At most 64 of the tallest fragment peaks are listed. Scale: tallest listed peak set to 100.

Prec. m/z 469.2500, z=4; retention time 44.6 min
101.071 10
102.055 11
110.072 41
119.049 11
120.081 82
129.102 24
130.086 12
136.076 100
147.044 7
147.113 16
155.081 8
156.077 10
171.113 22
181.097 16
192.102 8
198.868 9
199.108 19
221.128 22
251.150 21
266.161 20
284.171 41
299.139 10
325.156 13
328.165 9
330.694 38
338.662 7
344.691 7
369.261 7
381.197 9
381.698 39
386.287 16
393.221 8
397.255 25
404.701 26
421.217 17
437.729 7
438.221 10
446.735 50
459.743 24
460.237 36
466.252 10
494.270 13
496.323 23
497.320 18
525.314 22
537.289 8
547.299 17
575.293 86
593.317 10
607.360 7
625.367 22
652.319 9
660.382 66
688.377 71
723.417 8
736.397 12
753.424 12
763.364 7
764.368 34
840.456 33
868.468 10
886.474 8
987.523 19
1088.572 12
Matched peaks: 101.071 = imm(Q), 102.055 = imm(E), 110.072 = imm(H), 120.081 = imm(F), 129.102 = y1-18, 130.086 = y1-17, 136.076 = imm(Y), 147.113 = y1, 155.081 = int(PG), 171.113 = int(GL), 181.097 = int(PT-18), 199.108 = int(PT), 251.150 = int(LH), 266.161 = y2-18, 284.171 = y2, 344.691 = b6(2+), 393.221 = b7(2+), 397.255 = y3, 421.217 = b3, 494.270 = y8(2+), 496.323 = y4, 547.299 = a5, 575.293 = b5, 593.317 = y10(2+), 607.360 = y5-18, 625.367 = y5, 660.382 = a6, 688.377 = b6, 736.397 = y6-17, 753.424 = y6, 840.456 = y7, 868.468 = b8-18, 886.474 = b8, 987.523 = y8, 1088.572 = y9
Sequence: YTRPGLPTFSQEVLHK via the M+1 peak
Conf.: fairly confident, 90%
Mods: none | Chemical formula: C86H133N23O24 | Calculated mass: 1871.9894 Da | Bonds covered: 12 of 15 | Protein match: Zinc finger protein 512 (ZNF512, Q96ME7) | Taxon: Homo sapiens | Order taken from the database: Y1-R3, P4-G5

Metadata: Sampled organism(s): Homo sapiens. Conditions of this sample: strain: HEK293; material: cells; extract: total proteome; method: SILAC labelling; fraction: 09. Peptides were generated by digestion with trypsin. Fragmented by HCD.